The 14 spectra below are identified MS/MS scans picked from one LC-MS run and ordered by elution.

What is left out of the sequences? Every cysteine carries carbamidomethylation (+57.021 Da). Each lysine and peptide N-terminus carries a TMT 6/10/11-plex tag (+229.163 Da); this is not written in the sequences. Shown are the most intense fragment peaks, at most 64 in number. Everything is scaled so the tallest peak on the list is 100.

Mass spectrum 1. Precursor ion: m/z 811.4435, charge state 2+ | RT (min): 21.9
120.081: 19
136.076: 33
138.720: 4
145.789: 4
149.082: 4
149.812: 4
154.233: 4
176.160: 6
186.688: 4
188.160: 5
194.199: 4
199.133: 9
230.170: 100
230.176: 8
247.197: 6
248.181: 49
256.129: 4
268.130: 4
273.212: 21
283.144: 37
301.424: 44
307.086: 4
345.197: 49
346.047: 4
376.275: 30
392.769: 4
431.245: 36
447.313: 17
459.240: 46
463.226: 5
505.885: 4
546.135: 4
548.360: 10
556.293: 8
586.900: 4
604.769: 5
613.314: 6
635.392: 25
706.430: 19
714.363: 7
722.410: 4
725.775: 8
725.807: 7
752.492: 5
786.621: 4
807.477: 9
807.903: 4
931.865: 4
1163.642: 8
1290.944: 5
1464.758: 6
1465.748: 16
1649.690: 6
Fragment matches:
cleaved tag: 230.170
b1: 345.197
b2: 459.240
a2: 431.245
y1: 376.275
y4: 635.392
y5: 706.430
y2: 447.313
y3: 548.360
y6: 807.477
y10: 1163.642
b3: 556.293
b5: 714.363
b4: 613.314
int. PGT: 256.129
Peptide: DNPGTTTASTAK (secure)
Elemental formula: C62[13C]8H118N16[15N]2O25; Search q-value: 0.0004

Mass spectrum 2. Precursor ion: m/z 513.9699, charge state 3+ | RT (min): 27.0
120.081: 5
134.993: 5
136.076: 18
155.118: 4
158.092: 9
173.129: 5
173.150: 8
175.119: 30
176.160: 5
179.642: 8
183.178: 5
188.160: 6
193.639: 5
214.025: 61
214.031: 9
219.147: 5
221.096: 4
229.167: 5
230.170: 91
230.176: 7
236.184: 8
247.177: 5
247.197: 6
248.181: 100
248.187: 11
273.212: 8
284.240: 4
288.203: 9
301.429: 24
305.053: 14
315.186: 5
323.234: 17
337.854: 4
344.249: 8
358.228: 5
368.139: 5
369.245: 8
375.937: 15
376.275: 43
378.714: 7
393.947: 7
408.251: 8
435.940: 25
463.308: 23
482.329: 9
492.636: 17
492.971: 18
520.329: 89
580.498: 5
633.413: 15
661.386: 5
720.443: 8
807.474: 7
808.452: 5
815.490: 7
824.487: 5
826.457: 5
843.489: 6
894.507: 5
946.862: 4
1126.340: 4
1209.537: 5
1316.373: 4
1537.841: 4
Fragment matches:
cleaved tag: 230.170
y3: 520.329
y1: 376.275
y2: 463.308
precursor-CH4SO³⁺ M+1: 492.971
precursor-CH4SO³⁺: 492.636
y4: 633.413
b2-NH3: 482.329
y5: 720.443
y6: 807.474
b6-CH4SO: 843.489
b1²⁺: 193.639
y7: 894.507
b3-NH3²⁺: 315.186
Peptide: RLM[Oxidation]SSSLGSK (secure)
Elemental formula: C59[13C]8H120N16[15N]2O20S; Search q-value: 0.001

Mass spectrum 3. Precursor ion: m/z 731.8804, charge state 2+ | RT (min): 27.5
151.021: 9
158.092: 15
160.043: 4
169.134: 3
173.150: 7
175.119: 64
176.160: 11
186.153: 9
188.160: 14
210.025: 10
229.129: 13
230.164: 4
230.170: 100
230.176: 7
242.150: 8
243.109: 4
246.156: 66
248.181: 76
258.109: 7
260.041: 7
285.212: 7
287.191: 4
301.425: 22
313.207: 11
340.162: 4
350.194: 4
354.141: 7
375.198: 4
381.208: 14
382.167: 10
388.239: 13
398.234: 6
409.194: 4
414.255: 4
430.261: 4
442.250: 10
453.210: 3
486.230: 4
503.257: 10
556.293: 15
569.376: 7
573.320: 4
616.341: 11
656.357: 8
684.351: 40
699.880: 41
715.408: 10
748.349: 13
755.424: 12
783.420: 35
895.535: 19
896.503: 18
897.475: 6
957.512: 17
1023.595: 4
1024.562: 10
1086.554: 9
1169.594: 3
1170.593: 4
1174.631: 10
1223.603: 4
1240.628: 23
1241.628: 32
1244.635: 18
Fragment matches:
cleaved tag: 230.170
y2: 246.156
y1: 175.119
precursor-CH4SO²⁺: 699.880
b4-CH4SO: 684.351
b5-CH4SO: 783.420
b6-CH4SO: 896.503
y8: 957.512
y1-NH3: 158.092
b3-CH4SO: 556.293
b4: 748.349
y2-NH3: 229.129
y5: 616.341
y4: 503.257
b2-CH4SO: 442.250
y6: 715.408
b7-CH4SO: 1024.562
y9: 1086.554
y3: 375.198
y4-NH3: 486.230
Peptide: M[Oxidation]ENQVLQEAR (secure)
Elemental formula: C57[13C]4H104N17[15N]O21S; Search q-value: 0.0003

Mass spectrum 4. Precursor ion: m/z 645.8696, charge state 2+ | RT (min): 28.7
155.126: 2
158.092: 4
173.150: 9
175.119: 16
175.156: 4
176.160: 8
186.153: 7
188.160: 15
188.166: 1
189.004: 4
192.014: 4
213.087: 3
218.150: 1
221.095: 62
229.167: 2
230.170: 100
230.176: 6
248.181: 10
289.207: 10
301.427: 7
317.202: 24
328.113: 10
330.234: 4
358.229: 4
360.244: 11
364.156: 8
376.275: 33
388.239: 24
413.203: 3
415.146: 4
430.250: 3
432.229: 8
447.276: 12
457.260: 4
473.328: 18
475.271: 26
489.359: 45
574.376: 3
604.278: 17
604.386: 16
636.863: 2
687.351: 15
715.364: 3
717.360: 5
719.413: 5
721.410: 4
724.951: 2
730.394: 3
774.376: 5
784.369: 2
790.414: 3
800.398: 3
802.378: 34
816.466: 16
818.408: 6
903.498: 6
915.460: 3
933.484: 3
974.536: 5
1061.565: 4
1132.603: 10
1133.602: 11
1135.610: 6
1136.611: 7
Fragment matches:
cleaved tag: 230.170
y2: 489.359
b6: 802.378
y1: 376.275
b3: 475.271
b1: 317.202
b2: 388.239
y3: 604.386
y5: 816.466
b5: 687.351
a3: 447.276
a2: 360.244
a1: 289.207
int. PDD: 328.113
y6: 903.498
y4: 719.413
y7: 974.536
int. SPDD: 415.146
b3-H2O: 457.260
b7: 915.460
int. PD: 213.087
b6-H2O: 784.369
precursor-H2O²⁺: 636.863
Peptide: SASPDDIK (secure)
Elemental formula: C50[13C]8H97N11[15N]2O19; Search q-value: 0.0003

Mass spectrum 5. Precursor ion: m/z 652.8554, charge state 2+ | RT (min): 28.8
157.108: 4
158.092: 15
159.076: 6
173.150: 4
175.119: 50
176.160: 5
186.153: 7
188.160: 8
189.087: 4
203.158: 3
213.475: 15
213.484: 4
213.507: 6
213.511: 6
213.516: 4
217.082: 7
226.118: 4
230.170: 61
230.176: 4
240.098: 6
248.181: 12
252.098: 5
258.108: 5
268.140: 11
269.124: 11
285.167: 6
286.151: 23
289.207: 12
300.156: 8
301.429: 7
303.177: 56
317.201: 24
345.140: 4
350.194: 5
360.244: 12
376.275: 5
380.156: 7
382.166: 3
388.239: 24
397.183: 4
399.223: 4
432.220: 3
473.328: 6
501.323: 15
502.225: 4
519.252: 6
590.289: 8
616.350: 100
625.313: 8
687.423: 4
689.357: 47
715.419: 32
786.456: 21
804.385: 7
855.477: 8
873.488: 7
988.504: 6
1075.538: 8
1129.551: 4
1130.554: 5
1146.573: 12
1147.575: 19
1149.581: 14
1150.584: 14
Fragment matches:
b4: 616.350
cleaved tag: 230.170
y2: 303.177
y1: 175.119
y6: 689.357
b5: 715.419
b2: 388.239
b1: 317.201
y2-NH3: 286.151
b6: 786.456
b3: 501.323
y1-NH3: 158.092
a1: 289.207
a2: 360.244
int. ALD: 300.156
b7-H2O: 855.477
y5: 590.289
int. SE: 217.082
b7: 873.488
y7: 804.385
y9: 988.504
int. EQ-H2O: 240.098
a3: 473.328
y4: 519.252
int. AS: 159.076
y2-H2O: 285.167
int. EQ: 258.108
y4-NH3: 502.225
y1-H2O: 157.108
int. SE-CO: 189.087
int. SEQ: 345.140
int. ALDV: 399.223
a5: 687.423
y3: 432.220
Peptide: SALDVASEQR (secure)
Elemental formula: C51[13C]4H94N15[15N]O20; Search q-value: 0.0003

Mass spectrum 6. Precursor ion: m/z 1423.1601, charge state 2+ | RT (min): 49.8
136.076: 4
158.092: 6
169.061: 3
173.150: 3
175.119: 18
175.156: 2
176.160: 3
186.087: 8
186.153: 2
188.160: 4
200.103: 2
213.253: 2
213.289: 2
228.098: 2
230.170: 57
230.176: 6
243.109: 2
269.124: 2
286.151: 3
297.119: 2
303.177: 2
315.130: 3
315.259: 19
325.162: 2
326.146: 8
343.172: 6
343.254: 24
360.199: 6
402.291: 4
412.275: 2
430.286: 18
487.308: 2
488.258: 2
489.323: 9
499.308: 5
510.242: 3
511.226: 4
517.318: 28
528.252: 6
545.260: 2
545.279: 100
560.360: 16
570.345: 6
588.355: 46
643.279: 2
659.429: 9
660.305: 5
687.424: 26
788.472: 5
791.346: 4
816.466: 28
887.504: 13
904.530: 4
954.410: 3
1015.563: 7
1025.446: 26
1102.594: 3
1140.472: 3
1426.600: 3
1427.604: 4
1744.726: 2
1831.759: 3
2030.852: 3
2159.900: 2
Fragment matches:
y5: 545.279
cleaved tag: 230.170
b4: 588.355
b3: 517.318
b6: 816.466
y9: 1025.446
b5: 687.424
b1: 343.254
a1: 315.259
y1: 175.119
b2: 430.286
a4: 560.360
b7: 887.504
a3: 489.323
a5: 659.429
int. GQ: 186.087
b8: 1015.563
b4-H2O: 570.345
y3: 360.199
y5-NH3: 528.252
y1-NH3: 158.092
y3-NH3: 343.172
a6: 788.472
b3-H2O: 499.308
y6: 660.305
a2: 402.291
y13 M+1: 1427.604
immonium Y: 136.076
y7: 791.346
y13: 1426.600
y2-NH3: 286.151
y10: 1140.472
int. AQD: 315.130
y8: 954.410
b9: 1102.594
y4: 488.258
y6-NH3: 643.279
y2: 303.177
int. AQ: 200.103
b2-H2O: 412.275
int. GQG: 243.109
Peptide: LSSAVEAQSSTESAQDAYMDGQGQR (secure)
Elemental formula: C112[13C]4H186N33[15N]O47S; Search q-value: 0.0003

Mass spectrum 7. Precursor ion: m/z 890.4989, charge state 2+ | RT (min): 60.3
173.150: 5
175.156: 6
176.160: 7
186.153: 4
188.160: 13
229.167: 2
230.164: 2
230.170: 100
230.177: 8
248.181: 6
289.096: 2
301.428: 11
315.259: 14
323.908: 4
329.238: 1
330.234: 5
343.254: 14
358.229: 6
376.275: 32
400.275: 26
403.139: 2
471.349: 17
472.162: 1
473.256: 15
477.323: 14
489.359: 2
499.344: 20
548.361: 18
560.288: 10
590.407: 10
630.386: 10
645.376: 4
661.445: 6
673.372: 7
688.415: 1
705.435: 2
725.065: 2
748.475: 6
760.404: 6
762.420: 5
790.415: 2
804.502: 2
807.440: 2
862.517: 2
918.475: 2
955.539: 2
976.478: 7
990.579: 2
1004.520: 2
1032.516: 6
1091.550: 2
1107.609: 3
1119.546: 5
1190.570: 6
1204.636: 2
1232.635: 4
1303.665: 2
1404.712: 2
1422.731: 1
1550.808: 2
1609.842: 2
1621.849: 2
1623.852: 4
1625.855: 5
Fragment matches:
cleaved tag: 230.170
y1: 376.275
b2: 400.275
b3: 499.344
y3: 548.361
a3: 471.349
y2: 477.323
a1: 315.259
b1: 343.254
b4: 630.386
y5: 748.475
y4: 661.445
b7: 1032.516
b8: 1119.546
a5: 762.420
b9: 1232.635
b10: 1303.665
b11: 1404.712
b6: 918.475
int. CQ: 289.096
y6: 862.517
a8: 1091.550
b5: 790.415
y7: 990.579
int. CQN: 403.139
a7: 1004.520
a9: 1204.636
Peptide: LGVMCQNSIATK (secure)
Elemental formula: C70[13C]8H136N18[15N]2O22S2; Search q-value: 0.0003
Likely co-fragmented peptide: QDSLSSEVDTLK [z=2] - b2 473.256, y2 489.359, b3 560.288, y3 590.407, b4 673.372, y4 705.435, b5 760.404, y5 804.502, b7 976.478, y8 1107.609, b9 1190.570

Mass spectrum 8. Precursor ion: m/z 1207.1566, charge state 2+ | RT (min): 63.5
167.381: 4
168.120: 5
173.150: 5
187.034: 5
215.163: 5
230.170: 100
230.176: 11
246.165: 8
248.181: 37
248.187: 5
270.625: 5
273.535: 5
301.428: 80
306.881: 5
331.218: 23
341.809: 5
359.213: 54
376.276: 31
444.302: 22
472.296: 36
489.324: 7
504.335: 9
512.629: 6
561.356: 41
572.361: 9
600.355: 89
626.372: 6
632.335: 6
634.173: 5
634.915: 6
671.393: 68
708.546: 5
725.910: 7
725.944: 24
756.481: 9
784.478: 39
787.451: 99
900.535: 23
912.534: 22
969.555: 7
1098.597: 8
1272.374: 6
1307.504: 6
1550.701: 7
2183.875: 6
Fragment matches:
cleaved tag: 230.170
y5: 787.451
b3: 600.355
b4: 671.393
b1: 359.213
y3: 561.356
b5: 784.478
b2: 472.296
y1: 376.276
y6: 900.535
a1: 331.218
a2: 444.302
b6: 912.534
y2: 504.335
a3: 572.361
a5: 756.481
b8: 1098.597
b7: 969.555
Peptide: ELQALQGEGETQLPEGQK (secure)
Elemental formula: C98[13C]8H175N25[15N]2O36; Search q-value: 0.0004

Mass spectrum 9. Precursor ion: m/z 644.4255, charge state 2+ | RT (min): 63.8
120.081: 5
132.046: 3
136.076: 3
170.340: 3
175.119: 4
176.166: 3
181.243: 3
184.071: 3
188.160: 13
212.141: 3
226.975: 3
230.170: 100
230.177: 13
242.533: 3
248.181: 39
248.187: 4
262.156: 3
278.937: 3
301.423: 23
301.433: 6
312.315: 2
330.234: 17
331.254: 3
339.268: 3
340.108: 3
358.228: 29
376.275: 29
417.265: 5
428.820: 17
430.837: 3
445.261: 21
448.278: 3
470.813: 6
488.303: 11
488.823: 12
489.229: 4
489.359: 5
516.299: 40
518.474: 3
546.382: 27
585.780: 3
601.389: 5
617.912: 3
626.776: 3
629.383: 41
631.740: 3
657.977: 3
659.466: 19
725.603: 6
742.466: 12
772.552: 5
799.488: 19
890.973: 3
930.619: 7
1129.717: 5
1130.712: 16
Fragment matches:
cleaved tag: 230.170
b4: 629.383
b3: 516.299
b1: 358.228
y1: 376.275
y3: 546.382
b2: 445.261
y4: 659.466
b6: 799.488
y4²⁺: 330.234
b5: 742.466
a3: 488.303
y7: 930.619
a2: 417.265
a4: 601.389
y2: 489.359
y5: 772.552
Peptide: QSALLGLK (secure)
Elemental formula: C53[13C]8H108N12[15N]2O15; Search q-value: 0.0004

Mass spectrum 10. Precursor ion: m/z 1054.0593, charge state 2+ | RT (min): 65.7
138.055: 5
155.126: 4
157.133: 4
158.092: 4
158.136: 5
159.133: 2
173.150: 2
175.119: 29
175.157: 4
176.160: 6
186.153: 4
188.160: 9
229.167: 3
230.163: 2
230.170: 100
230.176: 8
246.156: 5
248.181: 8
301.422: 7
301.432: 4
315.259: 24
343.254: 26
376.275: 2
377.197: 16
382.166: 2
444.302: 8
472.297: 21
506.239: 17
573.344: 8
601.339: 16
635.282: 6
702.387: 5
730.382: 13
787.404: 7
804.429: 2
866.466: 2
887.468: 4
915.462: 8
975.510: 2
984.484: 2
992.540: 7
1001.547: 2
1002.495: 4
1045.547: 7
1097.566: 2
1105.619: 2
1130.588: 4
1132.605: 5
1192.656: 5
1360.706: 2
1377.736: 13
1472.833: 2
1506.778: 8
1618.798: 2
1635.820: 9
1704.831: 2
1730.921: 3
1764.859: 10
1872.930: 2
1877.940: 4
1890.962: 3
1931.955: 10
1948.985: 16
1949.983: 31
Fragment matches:
cleaved tag: 230.170
y1: 175.119
b1: 343.254
a1: 315.259
b2: 472.297
y4: 506.239
b3: 601.339
y3: 377.197
y10: 1377.736
b4: 730.382
y13: 1764.859
y12: 1635.820
a3: 573.344
a2: 444.302
b6: 915.462
y11: 1506.778
b5: 787.404
precursor-NH3²⁺: 1045.547
y6: 992.540
y5: 635.282
y2: 246.156
a4: 702.387
y8: 1192.656
a6: 887.468
y1-NH3: 158.092
b7: 1002.495
b11: 1730.921
y7: 1105.619
y12-NH3: 1618.798
b8-H2O: 1097.566
b7-H2O: 984.484
y10-NH3: 1360.706
b9: 1472.833
y6-NH3: 975.510
Peptide: LEEEGQSLKEEMAR (secure)
Elemental formula: C83[13C]8H153N21[15N]2O31S; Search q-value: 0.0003

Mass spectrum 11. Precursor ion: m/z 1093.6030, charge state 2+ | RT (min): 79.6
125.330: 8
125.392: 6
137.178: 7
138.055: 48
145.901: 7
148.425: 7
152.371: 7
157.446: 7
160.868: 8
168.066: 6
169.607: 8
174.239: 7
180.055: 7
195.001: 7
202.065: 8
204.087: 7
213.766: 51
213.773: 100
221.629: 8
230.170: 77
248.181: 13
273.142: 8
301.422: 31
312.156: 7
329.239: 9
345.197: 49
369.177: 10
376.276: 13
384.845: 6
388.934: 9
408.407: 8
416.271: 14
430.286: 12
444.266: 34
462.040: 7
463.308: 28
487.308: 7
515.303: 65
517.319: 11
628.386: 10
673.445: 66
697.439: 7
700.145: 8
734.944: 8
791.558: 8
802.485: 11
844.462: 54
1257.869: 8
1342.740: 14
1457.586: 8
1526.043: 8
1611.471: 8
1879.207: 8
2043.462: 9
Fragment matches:
cleaved tag: 230.170
y4: 673.445
b3: 515.303
b6: 844.462
b1: 345.197
b2: 444.266
y2: 463.308
y11: 1342.740
a2: 416.271
y1: 376.276
y5: 802.485
int. DPVG: 369.177
b4: 628.386
a3: 487.308
int. DPV: 312.156
Peptide: DVALTDPVGDTAEPLSK (secure)
Elemental formula: C90[13C]8H162N20[15N]2O33; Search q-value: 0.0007

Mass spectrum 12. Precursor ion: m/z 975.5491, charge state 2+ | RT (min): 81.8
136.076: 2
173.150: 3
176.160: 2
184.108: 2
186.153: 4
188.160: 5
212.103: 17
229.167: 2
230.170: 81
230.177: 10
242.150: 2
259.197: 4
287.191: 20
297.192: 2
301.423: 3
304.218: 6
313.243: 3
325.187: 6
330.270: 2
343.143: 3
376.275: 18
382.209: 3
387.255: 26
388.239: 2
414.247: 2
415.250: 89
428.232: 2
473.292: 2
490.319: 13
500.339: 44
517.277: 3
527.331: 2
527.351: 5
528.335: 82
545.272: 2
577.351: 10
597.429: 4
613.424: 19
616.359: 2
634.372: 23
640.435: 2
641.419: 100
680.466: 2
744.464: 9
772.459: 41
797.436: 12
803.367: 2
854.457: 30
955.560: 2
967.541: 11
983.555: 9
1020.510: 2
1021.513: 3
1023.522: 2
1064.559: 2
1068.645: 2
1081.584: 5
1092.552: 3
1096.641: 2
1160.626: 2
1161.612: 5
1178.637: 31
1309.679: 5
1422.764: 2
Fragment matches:
b4: 641.419
b2: 415.250
b3: 528.335
cleaved tag: 230.170
a3: 500.339
b5: 772.459
y9: 1178.637
y6: 854.457
a2: 387.255
y4: 634.372
b1: 287.191
a4: 613.424
y1: 376.275
int. PN: 212.103
y2: 490.319
y5: 797.436
y7: 967.541
y3: 577.351
a5: 744.464
b7: 983.555
int. PNI: 325.187
y10: 1309.679
y8: 1081.584
y9-NH3: 1161.612
a1: 259.197
int. PNIG: 382.209
int. MPN: 343.143
y2-NH3: 473.292
y9-H2O: 1160.626
immonium Y: 136.076
y11: 1422.764
a7: 955.560
a8: 1068.645
int. PNIGY: 545.272
y8-NH3: 1064.559
b8: 1096.641
y4-H2O: 616.359
int. PN-CO: 184.108
int. QI: 242.150
Peptide: GQILMPNIGYGSNK (secure)
Elemental formula: C81[13C]8H146N20[15N]2O24S; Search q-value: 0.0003

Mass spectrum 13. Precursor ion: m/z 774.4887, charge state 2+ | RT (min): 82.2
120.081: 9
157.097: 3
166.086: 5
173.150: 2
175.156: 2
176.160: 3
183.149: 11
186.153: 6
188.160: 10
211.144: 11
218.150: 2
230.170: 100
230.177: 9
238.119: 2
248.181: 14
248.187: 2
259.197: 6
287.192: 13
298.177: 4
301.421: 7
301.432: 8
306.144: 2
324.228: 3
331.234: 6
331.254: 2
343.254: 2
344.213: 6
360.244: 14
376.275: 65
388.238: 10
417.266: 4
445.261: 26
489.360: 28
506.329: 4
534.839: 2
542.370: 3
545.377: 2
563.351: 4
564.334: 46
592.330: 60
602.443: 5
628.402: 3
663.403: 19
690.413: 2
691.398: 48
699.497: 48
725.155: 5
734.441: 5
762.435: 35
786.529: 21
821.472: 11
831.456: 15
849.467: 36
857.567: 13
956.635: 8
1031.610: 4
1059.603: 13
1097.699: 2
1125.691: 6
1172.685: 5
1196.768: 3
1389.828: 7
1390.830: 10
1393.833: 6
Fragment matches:
cleaved tag: 230.170
y1: 376.275
b4: 592.330
y4: 699.497
b5: 691.398
a4: 564.334
b7: 849.467
b6: 762.435
y2: 489.360
b3: 445.261
y5: 786.529
a5: 663.403
b7-H2O: 831.456
a2: 360.244
y6: 857.567
b1: 287.192
b9: 1059.603
int. PL: 211.144
int. PL-CO: 183.149
a7: 821.472
b2: 388.238
immonium F: 120.081
y7: 956.635
a1: 259.197
b10: 1172.685
y3: 602.443
a6: 734.441
int. SPL: 298.177
a3: 417.266
a9: 1031.610
int. PLL: 324.228
int. TGF: 306.144
Peptide: GTGFVASPLLK (probable)
Elemental formula: C67[13C]8H124N14[15N]2O18; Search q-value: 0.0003

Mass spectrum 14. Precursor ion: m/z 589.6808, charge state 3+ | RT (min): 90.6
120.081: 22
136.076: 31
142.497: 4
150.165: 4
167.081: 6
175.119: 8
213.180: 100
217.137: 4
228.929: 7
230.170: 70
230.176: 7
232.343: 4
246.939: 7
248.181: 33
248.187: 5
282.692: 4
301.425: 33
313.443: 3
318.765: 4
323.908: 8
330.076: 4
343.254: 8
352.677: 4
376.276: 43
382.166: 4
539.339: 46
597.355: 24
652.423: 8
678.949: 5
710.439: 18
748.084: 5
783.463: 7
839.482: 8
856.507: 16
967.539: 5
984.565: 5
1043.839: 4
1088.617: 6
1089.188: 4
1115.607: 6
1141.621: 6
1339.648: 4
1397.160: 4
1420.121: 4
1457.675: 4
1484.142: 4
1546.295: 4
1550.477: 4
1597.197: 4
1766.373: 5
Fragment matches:
cleaved tag: 230.170
y2: 539.339
y1: 376.276
immonium Y: 136.076
b3-NH3: 597.355
b4-NH3: 710.439
b5: 856.507
y3: 652.423
b1: 343.254
b5-NH3: 839.482
y4: 783.463
b7: 1115.607
b6: 984.565
b6-NH3: 967.539
Peptide: LRDLEQMLYK (secure)
Elemental formula: C74[13C]8H137N17[15N]2O21S; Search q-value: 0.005

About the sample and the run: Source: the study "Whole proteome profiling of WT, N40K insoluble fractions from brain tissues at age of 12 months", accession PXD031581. Organism of origin: Mus musculus. Sample details: run type: fraction series; material: hippocampus; time: 12 months of age; extract: RIPA-insoluble fraction (8 M urea, 2% SDS); tmt mix: wild type and N40K transgenic; fraction: 29. Digestion enzyme: trypsin. Spectra were acquired by HCD fragmentation; the instrument was Q Exactive HF.